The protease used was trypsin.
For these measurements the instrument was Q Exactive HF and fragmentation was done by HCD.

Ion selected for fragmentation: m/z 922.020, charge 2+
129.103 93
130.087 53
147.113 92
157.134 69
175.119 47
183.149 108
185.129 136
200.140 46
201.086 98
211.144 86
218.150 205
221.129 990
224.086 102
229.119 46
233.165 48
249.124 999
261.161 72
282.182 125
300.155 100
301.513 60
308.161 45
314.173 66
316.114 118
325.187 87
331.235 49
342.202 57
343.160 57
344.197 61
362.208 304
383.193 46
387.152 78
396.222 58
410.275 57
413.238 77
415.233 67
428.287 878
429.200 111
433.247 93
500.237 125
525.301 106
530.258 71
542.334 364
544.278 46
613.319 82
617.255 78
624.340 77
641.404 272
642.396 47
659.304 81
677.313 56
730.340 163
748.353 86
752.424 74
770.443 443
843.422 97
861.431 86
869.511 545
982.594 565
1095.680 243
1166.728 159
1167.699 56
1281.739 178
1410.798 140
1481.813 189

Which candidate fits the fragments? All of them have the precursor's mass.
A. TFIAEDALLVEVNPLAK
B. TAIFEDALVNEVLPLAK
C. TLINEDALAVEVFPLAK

TFIAEDALLVEVNPLAK, option A.

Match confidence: confident, 99%
Assignments: y1-H2O at 129.103 | y1-NH3 at 130.087 | y1 at 147.113 | internal-IA-CO at 157.134 | internal-PL-CO at 183.149 | internal-IA at 185.129 | y2-H2O at 200.140 | internal-AE at 201.086 | internal-PL at 211.144 | y2 at 218.150 | a2 at 221.129 | internal-VE at 229.119 | internal-FI-CO at 233.165 | b2 at 249.124 | internal-FI at 261.161 | internal-PLA at 282.182 | internal-DAL at 300.155 | internal-IAE at 314.173 | internal-AED at 316.114 | internal-NPL at 325.187 | y3 at 331.235 | internal-LVE at 342.202 | internal-EVN at 343.160 | b3-H2O at 344.197 | b3 at 362.208 | internal-AEDA at 387.152 | internal-NPLA at 396.222 | y4-H2O at 410.275 | internal-DALL at 413.238 | b4-H2O at 415.233 | y4 at 428.287 | internal-IAED at 429.200 | b4 at 433.247 | y5-NH3 at 525.301 | y5 at 542.334 | b5-H2O at 544.278 | y6 at 641.404 | b6-H2O at 659.304 | b6 at 677.313 | b7-H2O at 730.340 | b7 at 748.353 | y7 at 770.443 | b8-H2O at 843.422 | b8 at 861.431 | y8 at 869.511 | y9 at 982.594 | y10 at 1095.680 | y11 at 1166.728 | y12 at 1281.739 | y13 at 1410.798 | y14 at 1481.813